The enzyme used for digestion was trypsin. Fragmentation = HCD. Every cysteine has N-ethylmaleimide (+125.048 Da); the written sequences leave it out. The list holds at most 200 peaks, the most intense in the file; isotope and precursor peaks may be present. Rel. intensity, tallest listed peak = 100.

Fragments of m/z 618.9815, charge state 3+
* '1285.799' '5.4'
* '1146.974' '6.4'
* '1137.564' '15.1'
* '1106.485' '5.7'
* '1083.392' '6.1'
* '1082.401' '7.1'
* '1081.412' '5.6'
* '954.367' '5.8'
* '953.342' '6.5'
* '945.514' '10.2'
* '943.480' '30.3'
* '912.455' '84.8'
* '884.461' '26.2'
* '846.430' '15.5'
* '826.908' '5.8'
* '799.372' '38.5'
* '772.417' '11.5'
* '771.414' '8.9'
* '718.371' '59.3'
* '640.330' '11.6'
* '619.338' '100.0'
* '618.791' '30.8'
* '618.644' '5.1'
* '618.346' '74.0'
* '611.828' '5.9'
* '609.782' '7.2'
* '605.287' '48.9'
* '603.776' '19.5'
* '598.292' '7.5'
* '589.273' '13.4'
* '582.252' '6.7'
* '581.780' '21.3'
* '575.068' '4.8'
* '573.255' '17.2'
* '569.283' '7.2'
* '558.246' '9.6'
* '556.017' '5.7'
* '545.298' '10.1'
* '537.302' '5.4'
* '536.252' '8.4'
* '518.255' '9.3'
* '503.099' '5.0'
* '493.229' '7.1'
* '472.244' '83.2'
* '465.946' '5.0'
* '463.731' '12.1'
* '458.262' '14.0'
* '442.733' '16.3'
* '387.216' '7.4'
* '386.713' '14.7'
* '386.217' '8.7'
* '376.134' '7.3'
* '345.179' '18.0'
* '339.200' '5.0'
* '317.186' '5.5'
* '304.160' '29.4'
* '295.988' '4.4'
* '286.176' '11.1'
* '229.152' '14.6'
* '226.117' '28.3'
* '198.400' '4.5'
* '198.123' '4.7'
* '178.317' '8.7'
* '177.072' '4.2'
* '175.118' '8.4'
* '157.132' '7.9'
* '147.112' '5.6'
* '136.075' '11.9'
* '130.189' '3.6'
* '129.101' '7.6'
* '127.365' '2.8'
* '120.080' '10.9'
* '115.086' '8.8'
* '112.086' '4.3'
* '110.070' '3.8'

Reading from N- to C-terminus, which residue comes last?
R (arginine).

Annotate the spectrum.
912.455,b(9)
472.244,y(8)++
718.371,y(6)
605.287,y(5)
799.372,b(8)
943.480,y(8)
304.160,y(2)
226.117,internal PQ
884.461,a(9)
846.430,y(7)
1137.564,b(11)
463.731,y(8)-NH3++
640.330,internal PQLSVD
286.176,a(3)
120.080,imm. F
518.255,y(4)
175.118,y(1)
157.132,a(2)
598.292,b(5)
569.283,b(11)++
826.908,y(15)-H2O++
339.200,internal IPQ
198.123,internal PQ-CO
112.086,imm. R-NH3
110.070,imm. H

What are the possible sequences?
#1 AIEFHGSGIPQLSVDER, probability 99%

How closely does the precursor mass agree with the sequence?
That is an error of -2.4 ppm, since the calculated m/z is 618.9830.